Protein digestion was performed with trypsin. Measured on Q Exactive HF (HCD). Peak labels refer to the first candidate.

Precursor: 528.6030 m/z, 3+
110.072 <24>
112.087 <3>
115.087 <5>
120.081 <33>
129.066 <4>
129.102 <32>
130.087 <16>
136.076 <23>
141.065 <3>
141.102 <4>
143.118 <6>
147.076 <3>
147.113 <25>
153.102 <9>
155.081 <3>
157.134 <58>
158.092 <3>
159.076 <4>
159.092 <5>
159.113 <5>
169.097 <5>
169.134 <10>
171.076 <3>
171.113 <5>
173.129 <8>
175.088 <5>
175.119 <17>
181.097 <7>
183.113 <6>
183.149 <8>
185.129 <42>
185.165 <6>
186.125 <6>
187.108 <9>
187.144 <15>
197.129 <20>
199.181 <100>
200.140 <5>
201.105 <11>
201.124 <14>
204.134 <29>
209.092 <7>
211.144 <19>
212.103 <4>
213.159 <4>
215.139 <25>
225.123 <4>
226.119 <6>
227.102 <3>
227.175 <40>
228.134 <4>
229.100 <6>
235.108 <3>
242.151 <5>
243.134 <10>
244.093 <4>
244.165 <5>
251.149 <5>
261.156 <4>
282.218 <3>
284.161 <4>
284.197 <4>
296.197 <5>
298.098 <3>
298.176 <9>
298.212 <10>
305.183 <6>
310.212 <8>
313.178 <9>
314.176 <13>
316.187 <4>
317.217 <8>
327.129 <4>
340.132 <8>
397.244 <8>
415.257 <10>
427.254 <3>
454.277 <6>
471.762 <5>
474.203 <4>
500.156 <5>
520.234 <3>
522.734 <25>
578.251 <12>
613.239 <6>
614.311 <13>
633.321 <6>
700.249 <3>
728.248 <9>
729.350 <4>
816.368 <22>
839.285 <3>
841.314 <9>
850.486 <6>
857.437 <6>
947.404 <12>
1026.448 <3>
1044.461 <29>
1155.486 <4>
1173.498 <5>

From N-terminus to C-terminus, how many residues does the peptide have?
It contains 14 residues.

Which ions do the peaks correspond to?
147.113 [y1], 204.134 [y2], 317.217 [y3], 159.113 [y3^2+], 454.277 [y4], 614.311 [y5], 816.368 [y7], 947.404 [y8], 474.203 [y8^2+], 1044.461 [y9], 522.734 [y9^2+], 1173.498 [y10], 227.175 [b2], 298.212 [b3], 129.102 [y1-H2O], 130.087 [y1-NH3], 186.125 [y2-H2O], 187.108 [y2-NH3], 1026.448 [y9-H2O], 1155.486 [y10-H2O], 578.251 [y10-H2O^2+], 199.181 [a2], 427.254 [internal-LAIE], 500.156 [internal-SDC[+57.0215]H], 728.248 [internal-PMSDC[+57.0215]H], 110.072 [imm H]

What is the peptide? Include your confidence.
LLAIEPMSDC[+57.0215]HIGK (very high)

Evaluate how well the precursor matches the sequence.
Error +1.5 ppm vs. calculated m/z 528.6022.

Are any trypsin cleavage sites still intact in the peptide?
No, none.